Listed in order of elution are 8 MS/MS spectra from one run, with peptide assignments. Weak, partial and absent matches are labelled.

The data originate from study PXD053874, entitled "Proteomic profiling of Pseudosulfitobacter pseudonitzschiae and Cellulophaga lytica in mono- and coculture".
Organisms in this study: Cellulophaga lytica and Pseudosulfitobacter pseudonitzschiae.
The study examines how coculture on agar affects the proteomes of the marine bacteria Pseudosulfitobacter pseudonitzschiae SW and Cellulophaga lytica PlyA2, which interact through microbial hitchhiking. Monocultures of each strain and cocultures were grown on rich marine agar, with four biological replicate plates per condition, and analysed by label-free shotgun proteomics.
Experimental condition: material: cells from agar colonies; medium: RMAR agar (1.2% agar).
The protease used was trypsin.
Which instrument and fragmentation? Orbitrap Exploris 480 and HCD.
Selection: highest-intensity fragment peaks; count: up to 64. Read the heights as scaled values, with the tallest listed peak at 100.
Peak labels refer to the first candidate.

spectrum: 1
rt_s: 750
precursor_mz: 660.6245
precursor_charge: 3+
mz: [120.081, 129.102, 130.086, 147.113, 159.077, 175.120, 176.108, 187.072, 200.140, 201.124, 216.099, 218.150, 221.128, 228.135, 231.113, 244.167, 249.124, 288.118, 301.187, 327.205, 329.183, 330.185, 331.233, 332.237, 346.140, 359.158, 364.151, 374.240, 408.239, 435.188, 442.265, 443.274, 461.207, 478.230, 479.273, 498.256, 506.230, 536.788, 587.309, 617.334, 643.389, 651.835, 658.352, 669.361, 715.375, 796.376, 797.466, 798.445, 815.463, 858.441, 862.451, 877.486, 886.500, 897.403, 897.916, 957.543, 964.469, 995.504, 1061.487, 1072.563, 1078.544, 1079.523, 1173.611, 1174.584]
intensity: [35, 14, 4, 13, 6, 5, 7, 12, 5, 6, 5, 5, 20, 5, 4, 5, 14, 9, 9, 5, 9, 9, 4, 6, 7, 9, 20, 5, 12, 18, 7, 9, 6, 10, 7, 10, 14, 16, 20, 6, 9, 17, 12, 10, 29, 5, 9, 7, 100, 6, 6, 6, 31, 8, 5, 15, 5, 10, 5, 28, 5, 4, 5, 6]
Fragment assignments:
* 120.08 = Imm-F
* 129.10 = y1-H2O
* 130.09 = y1-NH3
* 147.11 = y1
* 159.08 = a2
* 187.07 = b2
* 228.14 = y5-H2O^2
* 244.17 = y2
* 301.19 = y3
* 658.35 = y8
* 715.38 = y9
* 796.38 = y16^2
* 862.45 = y10
* 897.40 = y18^2
Potential peptides:
- ADSDNDEKENFGGGATAGPK (prob. 90%)
Modified residues: none
From protein: ATPase AAA-2 domain protein (Celly_2413, F0RHG4)
Termini: one end was not made by the enzyme

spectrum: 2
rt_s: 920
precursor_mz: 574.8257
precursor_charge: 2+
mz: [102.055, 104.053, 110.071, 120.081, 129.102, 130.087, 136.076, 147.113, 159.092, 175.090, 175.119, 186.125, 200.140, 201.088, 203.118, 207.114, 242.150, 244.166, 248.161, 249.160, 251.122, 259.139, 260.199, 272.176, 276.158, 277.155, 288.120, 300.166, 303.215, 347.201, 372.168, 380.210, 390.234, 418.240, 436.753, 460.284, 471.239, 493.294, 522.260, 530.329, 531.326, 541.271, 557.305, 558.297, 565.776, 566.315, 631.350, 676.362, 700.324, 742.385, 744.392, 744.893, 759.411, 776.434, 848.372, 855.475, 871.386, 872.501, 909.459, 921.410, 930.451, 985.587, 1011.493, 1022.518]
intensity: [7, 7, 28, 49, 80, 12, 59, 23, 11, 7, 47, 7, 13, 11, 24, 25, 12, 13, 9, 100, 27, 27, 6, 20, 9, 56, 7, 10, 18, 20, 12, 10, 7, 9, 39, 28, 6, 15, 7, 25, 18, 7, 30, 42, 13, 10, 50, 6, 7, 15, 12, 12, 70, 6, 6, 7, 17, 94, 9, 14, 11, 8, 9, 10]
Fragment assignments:
* 129.10 = y1-H2O
* 130.09 = y1-NH3
* 136.08 = Imm-Y
* 147.11 = y1
* 242.15 = internal IQ
* 249.16 = a2
* 277.16 = b2
* 303.22 = y2
* 380.21 = y6^2
* 390.23 = b3
* 418.24 = y3
* 436.75 = y7^2
* 493.29 = y8^2
* 566.32 = p-NH3^2
* 631.35 = y5
* 742.39 = y6-NH3
* 759.41 = y6
* 855.48 = y7-NH3
* 872.50 = y7
* 985.59 = y8
Potential peptides:
- YIIQNVDRK (prob. 99%)
Modified residues: none
From protein: DNA helicase RecQ (Celly_0030, F0RFC3)
Termini: one end was not made by the enzyme

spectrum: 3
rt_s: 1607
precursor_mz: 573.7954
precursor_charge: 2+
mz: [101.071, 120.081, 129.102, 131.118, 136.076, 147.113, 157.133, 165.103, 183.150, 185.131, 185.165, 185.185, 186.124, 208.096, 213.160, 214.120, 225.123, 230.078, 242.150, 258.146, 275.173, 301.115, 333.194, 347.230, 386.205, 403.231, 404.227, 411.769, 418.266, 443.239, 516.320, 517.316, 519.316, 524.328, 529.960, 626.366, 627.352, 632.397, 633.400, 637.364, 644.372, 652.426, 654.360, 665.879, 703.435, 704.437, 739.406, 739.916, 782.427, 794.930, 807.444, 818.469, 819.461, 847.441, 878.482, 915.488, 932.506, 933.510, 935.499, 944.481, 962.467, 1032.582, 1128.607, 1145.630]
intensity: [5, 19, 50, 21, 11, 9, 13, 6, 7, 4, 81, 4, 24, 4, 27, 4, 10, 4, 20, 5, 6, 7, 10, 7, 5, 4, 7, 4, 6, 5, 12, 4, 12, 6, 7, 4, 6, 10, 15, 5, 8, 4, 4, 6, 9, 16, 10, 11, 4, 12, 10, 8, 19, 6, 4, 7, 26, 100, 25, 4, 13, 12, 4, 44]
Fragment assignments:
* 129.10 = y1-H2O
* 147.11 = y1
* 157.13 = a2
* 185.13 = b2
* 333.19 = y2
* 404.23 = y3
* 517.32 = y4
* 847.44 = y7
* 962.47 = y8
Potential peptides:
- ALDENSIAWK (prob. 90%)
Modified residues: none
From protein: Enoyl-[acyl-carrier-protein] reductase [NADH] (Celly_3288, F0RF88)
Termini: one end was not made by the enzyme

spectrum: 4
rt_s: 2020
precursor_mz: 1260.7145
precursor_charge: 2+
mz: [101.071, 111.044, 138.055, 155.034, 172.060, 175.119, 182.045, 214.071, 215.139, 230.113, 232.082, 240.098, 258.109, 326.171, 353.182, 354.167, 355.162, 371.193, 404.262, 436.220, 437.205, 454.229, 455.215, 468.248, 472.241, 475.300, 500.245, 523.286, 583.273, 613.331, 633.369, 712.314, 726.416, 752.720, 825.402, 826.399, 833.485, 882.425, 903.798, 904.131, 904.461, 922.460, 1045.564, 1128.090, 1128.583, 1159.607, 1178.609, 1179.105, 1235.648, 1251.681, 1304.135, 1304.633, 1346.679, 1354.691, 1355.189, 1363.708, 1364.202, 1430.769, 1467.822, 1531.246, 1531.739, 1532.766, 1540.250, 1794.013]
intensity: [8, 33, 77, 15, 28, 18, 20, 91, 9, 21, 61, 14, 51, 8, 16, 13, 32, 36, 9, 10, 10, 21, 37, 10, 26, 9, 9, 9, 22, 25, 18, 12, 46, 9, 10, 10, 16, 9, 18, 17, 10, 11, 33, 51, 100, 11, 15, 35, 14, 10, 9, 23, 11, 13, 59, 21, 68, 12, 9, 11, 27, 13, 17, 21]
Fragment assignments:
* 101.07 = Imm-Q
* 500.25 = b5
* 613.33 = b6
* 726.42 = b7
* 1251.68 = p-NH3^2
* 1467.82 = y13
* 1794.01 = y17
Potential peptides:
- NKDAAILPGTAPLIINTEQTTIPK at M+1 (prob. 30%)
- VLRPNRGLMTRPTVKEVYAYR at M+1 (prob. 10%)
Different peptides fit this precursor.

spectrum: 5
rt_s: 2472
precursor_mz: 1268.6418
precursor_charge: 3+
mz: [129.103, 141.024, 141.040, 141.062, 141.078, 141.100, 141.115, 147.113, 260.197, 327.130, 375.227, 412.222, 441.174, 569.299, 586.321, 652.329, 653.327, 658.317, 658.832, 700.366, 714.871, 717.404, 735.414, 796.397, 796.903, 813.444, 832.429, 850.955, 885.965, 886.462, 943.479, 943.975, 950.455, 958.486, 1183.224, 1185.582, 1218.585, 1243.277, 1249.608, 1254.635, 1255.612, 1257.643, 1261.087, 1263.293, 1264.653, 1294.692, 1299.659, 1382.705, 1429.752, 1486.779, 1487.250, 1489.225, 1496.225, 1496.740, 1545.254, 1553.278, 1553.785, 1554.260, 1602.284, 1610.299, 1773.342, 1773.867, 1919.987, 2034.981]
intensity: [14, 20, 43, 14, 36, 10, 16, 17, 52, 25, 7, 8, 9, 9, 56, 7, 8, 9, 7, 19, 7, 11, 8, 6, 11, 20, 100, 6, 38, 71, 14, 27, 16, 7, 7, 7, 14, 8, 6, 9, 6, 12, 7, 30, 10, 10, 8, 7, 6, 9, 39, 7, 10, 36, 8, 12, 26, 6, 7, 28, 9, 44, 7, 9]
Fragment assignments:
* 129.10 = y1-H2O
* 147.11 = y1
* 260.20 = y2
* 327.13 = internal PND
* 375.23 = y3
* 441.17 = internal NPND
* 569.30 = y5-NH3
* 586.32 = y5
* 658.32 = b13^2
* 700.37 = y6
* 714.87 = b14^2
* 717.40 = b7
* 796.40 = b15^2
* 796.90 = b15^2 M+1
* 813.44 = y7
* 832.43 = b8
* 885.97 = y16^2
* 886.46 = y16^2 M+1
* 943.48 = y17^2
* 943.98 = y17^2 M+1
* 958.49 = b10-H2O
* 1218.59 = b12
* 1299.66 = y12
* 1487.25 = b28-H2O^2
* 1496.23 = b28^2
* 1496.74 = b28^2 M+1
Potential peptides:
- IRGFGSVN[+0.9840]GSQNPLYIVDDAPFRGSLNDINPNDIK (prob. 90%)
Modified residues: deamidation on N8
From protein: TonB-dependent receptor plug (Celly_0667, F0RBA0)

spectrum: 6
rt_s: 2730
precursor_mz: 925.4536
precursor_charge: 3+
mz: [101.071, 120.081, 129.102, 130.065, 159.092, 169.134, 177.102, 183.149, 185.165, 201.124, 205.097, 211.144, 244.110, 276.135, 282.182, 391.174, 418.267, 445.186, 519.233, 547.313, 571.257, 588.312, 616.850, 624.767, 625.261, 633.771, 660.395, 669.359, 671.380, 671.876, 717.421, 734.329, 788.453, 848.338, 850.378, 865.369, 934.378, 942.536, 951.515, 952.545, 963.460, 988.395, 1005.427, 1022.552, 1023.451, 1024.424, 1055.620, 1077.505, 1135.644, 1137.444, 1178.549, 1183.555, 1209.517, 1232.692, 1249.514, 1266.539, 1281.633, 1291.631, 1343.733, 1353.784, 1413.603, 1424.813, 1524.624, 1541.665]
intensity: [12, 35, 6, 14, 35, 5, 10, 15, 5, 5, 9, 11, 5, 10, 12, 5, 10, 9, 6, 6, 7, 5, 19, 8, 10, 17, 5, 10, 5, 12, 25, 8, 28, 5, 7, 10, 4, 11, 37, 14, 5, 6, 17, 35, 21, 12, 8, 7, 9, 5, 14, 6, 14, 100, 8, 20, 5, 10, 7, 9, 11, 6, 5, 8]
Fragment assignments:
* 101.07 = a1
* 120.08 = Imm-F
* 129.10 = y1-H2O
* 159.09 = Imm-W
* 177.10 = internal GF-CO
* 183.15 = internal PL-CO
* 201.12 = y4-NH3^2
* 205.10 = internal GF
* 211.14 = internal PL
* 244.11 = internal WG
* 276.14 = internal FQ
* 282.18 = internal PLA
* 391.17 = b4-NH3
* 418.27 = y4
* 519.23 = internal WGFQ
* 547.31 = y5
* 616.85 = y12^2
* 624.77 = b11-H2O^2
* 625.26 = b11-NH3^2
* 633.77 = b11^2
* 660.40 = y6
* 671.88 = y13-H2O^2
* 717.42 = y7
* 734.33 = b6
* 788.45 = y8
* 848.34 = b7-NH3
* 865.37 = b7
* 951.52 = y9
* 1005.43 = b9-H2O
* 1022.55 = y10
* 1135.64 = y11
* 1178.55 = b21^2
* 1209.52 = b10
* 1232.69 = y12
* 1249.51 = b11-NH3
* 1266.54 = b11
* 1343.73 = y13-NH3
* 1413.60 = b12
* 1541.67 = b13
Potential peptides:
- QAAHYYMSAWGFQPLAYAGLETGLK at M+1 (prob. 99%)
Modified residues: none
From protein: 4-hydroxyphenylpyruvate dioxygenase (Celly_1077, F0REV1)

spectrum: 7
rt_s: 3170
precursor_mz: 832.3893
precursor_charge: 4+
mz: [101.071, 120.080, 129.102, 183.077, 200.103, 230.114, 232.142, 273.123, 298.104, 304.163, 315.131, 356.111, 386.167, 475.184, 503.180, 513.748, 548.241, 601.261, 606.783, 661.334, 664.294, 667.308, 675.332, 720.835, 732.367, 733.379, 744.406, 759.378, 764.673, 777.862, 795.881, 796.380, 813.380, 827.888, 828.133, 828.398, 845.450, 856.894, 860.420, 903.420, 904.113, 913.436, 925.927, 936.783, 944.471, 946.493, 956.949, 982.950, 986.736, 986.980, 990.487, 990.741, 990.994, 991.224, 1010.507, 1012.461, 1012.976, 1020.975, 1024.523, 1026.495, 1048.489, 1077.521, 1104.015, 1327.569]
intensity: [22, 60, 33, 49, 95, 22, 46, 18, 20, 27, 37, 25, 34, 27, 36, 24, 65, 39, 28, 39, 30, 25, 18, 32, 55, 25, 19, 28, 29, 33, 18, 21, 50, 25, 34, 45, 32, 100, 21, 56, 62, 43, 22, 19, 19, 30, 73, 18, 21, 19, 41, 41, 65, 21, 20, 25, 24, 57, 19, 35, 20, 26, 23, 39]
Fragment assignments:
* 101.07 = a1
* 120.08 = Imm-F
* 230.11 = a2
* 232.14 = y2
* 356.11 = b3-NH3
* 503.18 = b4-NH3
* 548.24 = y5
* 601.26 = b5-H2O
* 661.33 = y6
* 732.37 = y7
* 795.88 = y15^2
* 796.38 = y15^2 M+1
* 827.89 = p-H2O^4
* 828.13 = p-NH3^4
* 845.45 = y8
* 903.42 = y24^3
* 925.93 = y17^2
* 946.49 = y9
* 982.95 = y18^2
* 1104.02 = y20^2
Potential peptides:
- QEDFVPEKFLENMESSFHDATIAISNN[+0.9840]GR (prob. 90%)
Modified residues: deamidation on N27
From protein: OmpA/MotB domain protein (Celly_3258, F0RF59)

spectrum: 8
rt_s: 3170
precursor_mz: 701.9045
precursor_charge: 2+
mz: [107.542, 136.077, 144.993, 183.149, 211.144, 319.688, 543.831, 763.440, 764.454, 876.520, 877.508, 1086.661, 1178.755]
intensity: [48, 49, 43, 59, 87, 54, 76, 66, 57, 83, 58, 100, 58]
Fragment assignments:
* 543.83 = y9^2
* 763.44 = y6
* 876.52 = y7
* 1086.66 = y9
Potential peptides:
- SDIPLLVEQFLK at M+1 (prob. 85%)
Modified residues: none
From protein: Two component, sigma54 specific, transcriptional regulator, Fis family (Celly_1159, F0RFN9)